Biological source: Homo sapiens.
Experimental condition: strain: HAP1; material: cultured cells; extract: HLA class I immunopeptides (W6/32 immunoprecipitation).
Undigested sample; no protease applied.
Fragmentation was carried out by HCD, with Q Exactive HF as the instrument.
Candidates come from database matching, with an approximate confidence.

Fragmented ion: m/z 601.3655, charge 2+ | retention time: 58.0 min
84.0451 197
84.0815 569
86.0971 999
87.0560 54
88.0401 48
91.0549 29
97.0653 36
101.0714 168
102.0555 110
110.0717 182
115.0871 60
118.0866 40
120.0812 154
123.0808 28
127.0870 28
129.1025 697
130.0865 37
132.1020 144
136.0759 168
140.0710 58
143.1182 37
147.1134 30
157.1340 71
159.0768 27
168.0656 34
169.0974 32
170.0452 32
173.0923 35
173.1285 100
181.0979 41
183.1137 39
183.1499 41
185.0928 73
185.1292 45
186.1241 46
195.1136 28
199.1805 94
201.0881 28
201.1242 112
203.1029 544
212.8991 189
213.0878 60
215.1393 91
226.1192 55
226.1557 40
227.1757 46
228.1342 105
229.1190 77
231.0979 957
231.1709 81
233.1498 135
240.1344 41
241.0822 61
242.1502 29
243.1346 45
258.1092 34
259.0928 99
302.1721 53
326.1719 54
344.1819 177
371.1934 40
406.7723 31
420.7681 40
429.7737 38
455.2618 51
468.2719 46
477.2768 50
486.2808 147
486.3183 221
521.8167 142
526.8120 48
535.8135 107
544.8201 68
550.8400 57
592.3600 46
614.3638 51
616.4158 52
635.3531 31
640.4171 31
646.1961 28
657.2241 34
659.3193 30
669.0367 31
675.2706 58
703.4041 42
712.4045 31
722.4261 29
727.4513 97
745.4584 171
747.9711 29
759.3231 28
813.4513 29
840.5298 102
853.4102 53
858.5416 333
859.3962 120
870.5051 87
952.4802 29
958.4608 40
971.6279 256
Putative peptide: TEILERKTVL
Assignment confidence: almost certain
Next best: none
PTMs: none | Chemical formula: C53H96N14O17 | Calculated mass: 1200.7078 Da | Precursor mass error: +7.2 ppm | Matched intensity: 59% | Observed mass: 1200.716 Da
Assignments: 86.0971 = immonium L/I | 231.0979 = b2 | 84.0815 = immonium K-NH3 | 203.1029 = a2 | 858.5416 = y7 | 971.6279 = y8 | 486.3183 = y8²⁺ | 84.0451 = immonium E-H2O | 344.1819 = b3 | 745.4584 = y6 | 486.2808 = b8²⁺ | 132.1020 = y1 | 201.1242 = int TV | 102.0555 = immonium E | 535.8135 = b9²⁺ | 840.5298 = y7-H2O | 173.1285 = int TV-CO | 727.4513 = y6-H2O | 199.1805 = int IL-CO | 215.1393 = int EI-CO | 870.5051 = b7 | 231.1709 = y2 | 213.0878 = b2-H2O | 550.8400 = y9²⁺ | 326.1719 = b3-H2O | 616.4158 = y5 | 477.2768 = b8-H2O²⁺ | 526.8120 = b9-H2O²⁺ | 227.1757 = int IL | 592.3600 = prec-H2O²⁺ | 243.1346 = int EI | 420.7681 = y7-H2O²⁺ | 183.1137 = int TV-H2O | 429.7737 = y7²⁺